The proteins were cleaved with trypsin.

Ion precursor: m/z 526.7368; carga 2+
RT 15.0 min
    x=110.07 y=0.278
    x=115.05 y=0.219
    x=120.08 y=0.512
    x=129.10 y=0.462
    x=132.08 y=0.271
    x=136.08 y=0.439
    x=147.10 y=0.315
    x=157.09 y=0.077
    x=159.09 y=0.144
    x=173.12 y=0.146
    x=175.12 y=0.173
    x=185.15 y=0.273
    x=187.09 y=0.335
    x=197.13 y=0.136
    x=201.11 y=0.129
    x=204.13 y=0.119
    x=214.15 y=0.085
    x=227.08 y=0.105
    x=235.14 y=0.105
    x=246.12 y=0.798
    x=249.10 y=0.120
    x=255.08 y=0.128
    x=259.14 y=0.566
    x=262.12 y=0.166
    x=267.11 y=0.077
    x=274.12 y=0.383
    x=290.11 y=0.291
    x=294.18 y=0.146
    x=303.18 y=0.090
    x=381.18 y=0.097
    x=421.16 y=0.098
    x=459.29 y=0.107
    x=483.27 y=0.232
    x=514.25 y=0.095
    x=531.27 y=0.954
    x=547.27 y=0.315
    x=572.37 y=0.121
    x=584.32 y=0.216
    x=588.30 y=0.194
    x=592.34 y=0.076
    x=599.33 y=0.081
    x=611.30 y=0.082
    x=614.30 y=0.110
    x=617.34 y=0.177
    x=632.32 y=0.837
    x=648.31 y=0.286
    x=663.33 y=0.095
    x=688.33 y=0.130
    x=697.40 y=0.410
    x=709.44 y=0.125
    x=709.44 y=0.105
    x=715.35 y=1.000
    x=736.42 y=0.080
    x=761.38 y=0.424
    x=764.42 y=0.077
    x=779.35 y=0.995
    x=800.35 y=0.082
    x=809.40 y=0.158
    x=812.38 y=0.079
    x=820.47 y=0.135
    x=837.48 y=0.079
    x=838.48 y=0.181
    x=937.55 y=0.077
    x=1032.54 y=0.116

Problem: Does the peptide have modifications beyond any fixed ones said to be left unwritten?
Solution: Yes. Mods: oxidation on M3.

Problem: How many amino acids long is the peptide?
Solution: Residues: 9.

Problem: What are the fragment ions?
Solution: immonium W at 159.09, a2+ at 246.12, b2+ at 274.12, y3+ at 303.18, y7-H2O++ at 381.18, y5-NH3+ at 514.25, y5+ at 531.27, y6-H2O+ at 614.30, y6+ at 632.32, y7-CH4SO+ at 715.35, y7+ at 779.35

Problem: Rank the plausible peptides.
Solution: SWM[+15.9949]TPMGAR
Estimated probability: 0.99

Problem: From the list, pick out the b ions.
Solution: b2.

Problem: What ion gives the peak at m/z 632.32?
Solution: m/z 632.32 is assigned as y6+, that is, the last 6 residues (TPMGAR), charge 1+.

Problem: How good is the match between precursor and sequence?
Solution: The error is +1.1 ppm, given a calculated m/z of 526.7362.